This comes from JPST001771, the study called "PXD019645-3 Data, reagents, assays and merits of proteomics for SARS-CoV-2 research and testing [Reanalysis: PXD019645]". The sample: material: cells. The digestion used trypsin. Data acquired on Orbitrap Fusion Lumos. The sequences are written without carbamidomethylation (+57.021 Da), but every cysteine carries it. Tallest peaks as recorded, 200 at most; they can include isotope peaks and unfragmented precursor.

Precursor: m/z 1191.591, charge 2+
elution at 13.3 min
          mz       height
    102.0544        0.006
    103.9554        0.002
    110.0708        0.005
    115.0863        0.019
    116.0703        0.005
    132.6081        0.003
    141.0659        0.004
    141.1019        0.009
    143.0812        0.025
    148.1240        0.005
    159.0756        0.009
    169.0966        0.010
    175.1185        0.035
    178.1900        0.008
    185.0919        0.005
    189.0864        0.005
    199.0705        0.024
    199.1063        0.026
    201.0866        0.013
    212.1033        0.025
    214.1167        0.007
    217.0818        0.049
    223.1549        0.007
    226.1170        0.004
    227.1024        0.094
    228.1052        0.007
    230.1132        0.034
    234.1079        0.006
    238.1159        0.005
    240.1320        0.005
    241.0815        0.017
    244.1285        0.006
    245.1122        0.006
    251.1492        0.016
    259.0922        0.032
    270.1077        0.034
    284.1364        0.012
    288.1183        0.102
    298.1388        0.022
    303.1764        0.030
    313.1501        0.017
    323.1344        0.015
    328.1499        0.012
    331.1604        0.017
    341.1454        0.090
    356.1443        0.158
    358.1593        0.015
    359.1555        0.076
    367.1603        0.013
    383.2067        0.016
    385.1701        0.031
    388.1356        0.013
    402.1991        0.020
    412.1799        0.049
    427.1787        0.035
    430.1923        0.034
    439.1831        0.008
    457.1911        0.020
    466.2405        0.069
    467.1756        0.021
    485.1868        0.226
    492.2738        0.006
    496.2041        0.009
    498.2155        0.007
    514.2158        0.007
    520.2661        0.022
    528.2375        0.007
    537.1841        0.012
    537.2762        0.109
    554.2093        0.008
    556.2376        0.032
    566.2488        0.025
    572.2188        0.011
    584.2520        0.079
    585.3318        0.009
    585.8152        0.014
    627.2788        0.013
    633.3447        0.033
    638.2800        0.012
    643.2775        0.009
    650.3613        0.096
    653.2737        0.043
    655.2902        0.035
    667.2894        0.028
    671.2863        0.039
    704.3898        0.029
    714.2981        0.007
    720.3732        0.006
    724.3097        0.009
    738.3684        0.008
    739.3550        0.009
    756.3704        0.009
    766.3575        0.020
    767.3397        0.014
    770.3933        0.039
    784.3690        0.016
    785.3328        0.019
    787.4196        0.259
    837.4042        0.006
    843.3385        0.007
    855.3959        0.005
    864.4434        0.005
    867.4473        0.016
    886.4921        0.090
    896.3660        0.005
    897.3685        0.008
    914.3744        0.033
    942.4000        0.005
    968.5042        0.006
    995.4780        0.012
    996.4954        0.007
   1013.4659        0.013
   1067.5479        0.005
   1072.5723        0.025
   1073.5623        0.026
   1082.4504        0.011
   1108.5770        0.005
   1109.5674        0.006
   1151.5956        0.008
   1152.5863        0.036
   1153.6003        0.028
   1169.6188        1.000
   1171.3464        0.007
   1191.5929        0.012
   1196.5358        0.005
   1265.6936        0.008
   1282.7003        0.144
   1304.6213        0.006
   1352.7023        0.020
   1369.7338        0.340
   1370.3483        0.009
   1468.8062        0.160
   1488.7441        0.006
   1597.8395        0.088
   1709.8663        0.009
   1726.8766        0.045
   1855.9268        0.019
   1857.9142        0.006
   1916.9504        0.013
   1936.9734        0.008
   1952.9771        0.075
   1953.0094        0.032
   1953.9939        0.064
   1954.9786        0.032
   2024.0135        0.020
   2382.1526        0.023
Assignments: y1 +R at 175.12 | y2 +Q at 303.18 | y3 +Y at 466.24 | y4 +A at 537.28 | y5 +L at 650.36 | y6 +H at 787.42 | y7 +V at 886.49 | y8 +W at 1072.57 | y9 +P at 1169.62 | y10 +L at 1282.70 | y11 +S at 1369.73 | y12 +V at 1468.81 | y13 +E at 1597.84 | y14 +E at 1726.88 | y15 +E at 1855.93 | y16 +P at 1952.98 | y17 +A at 2024.01 | b2 +AA at 143.08 | b3 +S at 230.11 | b4 +E at 359.16 | b5 +A at 430.19 | b8 +PEE at 785.33 | b9 +E at 914.37 | b18 at 1916.95 | y6-NH3 at 770.39 | y9-NH3 at 1152.59 | y11-NH3 at 1352.70 | y14-NH3 at 1709.87 | b3-H2O at 212.10 | b4-H2O at 341.15 | b5-H2O at 412.18 | b7-H2O at 638.28 | b9-H2O at 896.37 | b11-H2O at 1082.45 | a2 at 115.09 | a4 at 331.16 | a5 at 402.20 | precursor++ at 1191.59 | precursor at 2382.15 | int. AS-H2O at 141.07 | int. AP-CO at 141.10 | int. AS at 159.08 | int. AP at 169.10 | int. SE-CO at 189.09 | int. SE-H2O at 199.07 | int. PE-CO at 199.11 | int. EA at 201.09 | int. SE at 217.08 | int. HL-CO at 223.15 | int. PE at 227.10 | int. EE-H2O at 241.08 | int. HL at 251.15 | int. EE at 259.09 | int. ASE-H2O at 270.11 | int. PW at 284.14 | int. ASE at 288.12 | int. EAP at 298.14 | int. PEE at 356.14 | int. EEV at 358.16 | int. PWV at 383.21 | int. SEAP at 385.17 | int. EEE at 388.14 | int. EAPE at 427.18 | int. PEEE at 485.19 | int. PWVH at 520.27 | int. PEEEV at 584.25 | int. PWVHL at 633.34 | int. PEEEVS at 671.29 | int. PWVHLA at 704.39 | E immonium at 102.05 | H immonium at 110.07 | int. PE iso1 at 228.11 | y16 iso1 at 1953.99
Possible sequences:
1. AASEAPEEEVSLPWVHLAYQR - firm, 99%
PTMs: none
Monoisotopic mass: 2381.1652 Da
Share of listed intensity explained: 84%
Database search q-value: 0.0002